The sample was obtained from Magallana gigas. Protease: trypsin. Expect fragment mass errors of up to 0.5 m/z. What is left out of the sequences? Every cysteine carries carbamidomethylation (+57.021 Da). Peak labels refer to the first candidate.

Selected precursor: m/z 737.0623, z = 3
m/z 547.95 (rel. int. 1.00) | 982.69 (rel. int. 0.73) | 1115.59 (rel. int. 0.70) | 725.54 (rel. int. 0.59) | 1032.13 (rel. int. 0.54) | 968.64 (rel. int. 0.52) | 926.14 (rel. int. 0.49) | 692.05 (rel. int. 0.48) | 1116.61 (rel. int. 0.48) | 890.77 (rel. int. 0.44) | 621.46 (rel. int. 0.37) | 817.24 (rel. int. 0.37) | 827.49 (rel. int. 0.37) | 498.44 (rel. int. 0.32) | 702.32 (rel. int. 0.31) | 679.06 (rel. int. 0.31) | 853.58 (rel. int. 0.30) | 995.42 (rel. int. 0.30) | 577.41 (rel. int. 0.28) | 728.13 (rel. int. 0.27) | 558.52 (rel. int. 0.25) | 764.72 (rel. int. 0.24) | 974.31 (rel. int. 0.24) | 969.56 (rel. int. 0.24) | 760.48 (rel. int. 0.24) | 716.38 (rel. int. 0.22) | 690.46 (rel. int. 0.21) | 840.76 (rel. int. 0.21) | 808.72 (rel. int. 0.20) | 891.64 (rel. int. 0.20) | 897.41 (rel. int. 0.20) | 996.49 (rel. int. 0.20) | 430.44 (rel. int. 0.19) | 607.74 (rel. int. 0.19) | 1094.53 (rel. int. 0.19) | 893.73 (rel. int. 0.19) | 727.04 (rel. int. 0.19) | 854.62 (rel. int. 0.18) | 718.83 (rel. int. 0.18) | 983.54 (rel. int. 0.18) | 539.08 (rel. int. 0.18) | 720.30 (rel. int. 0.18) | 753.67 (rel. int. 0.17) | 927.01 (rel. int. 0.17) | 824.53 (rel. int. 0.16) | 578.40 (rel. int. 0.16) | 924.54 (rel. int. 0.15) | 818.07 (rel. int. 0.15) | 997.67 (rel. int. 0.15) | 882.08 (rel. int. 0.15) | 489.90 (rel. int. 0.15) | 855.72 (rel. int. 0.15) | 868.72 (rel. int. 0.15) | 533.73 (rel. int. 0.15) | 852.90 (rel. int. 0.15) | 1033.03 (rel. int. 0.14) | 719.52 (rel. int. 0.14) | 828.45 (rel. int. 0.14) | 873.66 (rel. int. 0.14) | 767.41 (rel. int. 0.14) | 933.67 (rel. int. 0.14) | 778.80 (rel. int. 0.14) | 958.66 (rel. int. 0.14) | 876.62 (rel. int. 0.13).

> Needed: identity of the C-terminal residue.
K = lysine.

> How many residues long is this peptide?
Length: 19 residues.

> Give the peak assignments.
430.44 [y4]; 577.41 [y5]; 690.46 [y6]; 853.58 [y7]; 968.64 [y8]; 1115.59 [y9]; 558.52 [y9++]; 692.05 [y12++]; 827.49 [b7]; 924.54 [b8]; 498.44 [b9++]; 1094.53 [b10]; 547.95 [b10++]; 621.46 [b11++]; 679.06 [b12++]; 760.48 [b13++]; 817.24 [b14++]; 890.77 [b15++]; 926.14 [b16++]; 982.69 [b17++]; 1032.13 [b18++]; 828.45 [b7 isotope]; 854.62 [y7 isotope]; 969.56 [y8 isotope]; 1116.61 [y9 isotope]

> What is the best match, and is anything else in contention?
GLHYLNEPAVFDYIFAIVK
Posterior probability: 0.99

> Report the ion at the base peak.
Peak at m/z 547.95, assigned b10++: the first 10 residues (GLHYLNEPAV), charge 2+.

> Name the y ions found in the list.
y4, y5, y6, y7, y8, y9 and y12.